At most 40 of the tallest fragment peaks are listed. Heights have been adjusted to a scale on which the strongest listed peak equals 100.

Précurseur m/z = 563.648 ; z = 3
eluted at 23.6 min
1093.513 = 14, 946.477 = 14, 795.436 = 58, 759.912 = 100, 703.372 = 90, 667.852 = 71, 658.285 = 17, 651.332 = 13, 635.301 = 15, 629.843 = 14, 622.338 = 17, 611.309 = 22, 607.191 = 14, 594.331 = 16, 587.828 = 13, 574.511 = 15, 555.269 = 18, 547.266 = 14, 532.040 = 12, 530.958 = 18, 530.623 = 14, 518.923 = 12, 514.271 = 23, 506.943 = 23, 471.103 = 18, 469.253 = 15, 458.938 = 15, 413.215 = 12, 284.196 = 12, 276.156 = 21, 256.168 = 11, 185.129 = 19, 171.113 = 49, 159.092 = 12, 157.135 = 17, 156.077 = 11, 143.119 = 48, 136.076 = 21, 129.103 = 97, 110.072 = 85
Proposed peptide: VAIALKAAHYHTHKE
Confidence in the match: near certain
Calculated mass: 1687.9158 Da
Bond coverage: 10 of 14
Precursor neutral mass: 1687.922 Da
Residues whose order the peaks leave open: A7-Y10, K14-E15
Peak identities: {"276.156": "y2 +KE", "413.215": "y3 +H", "514.271": "y4 +T", "651.332": "y5 +H", "1093.513": "y9", "547.266": "y9++", "611.309": "y10++ +K", "667.852": "y11++ +L", "703.372": "y12++ +A", "469.253": "y12+++", "759.912": "y13++ +I", "506.943": "y13+++", "795.436": "y14++ +A", "530.623": "y14+++", "171.113": "b2 +VA", "284.196": "b3 +I", "143.119": "a2", "157.135": "int. AI-CO", "185.129": "int. AI", "256.168": "int. AIA", "110.072": "H immonium", "136.076": "Y immonium", "530.958": "y14+++ isotope"}

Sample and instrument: The sample analysed here came from Homo sapiens. Fragmentation was done with HCD.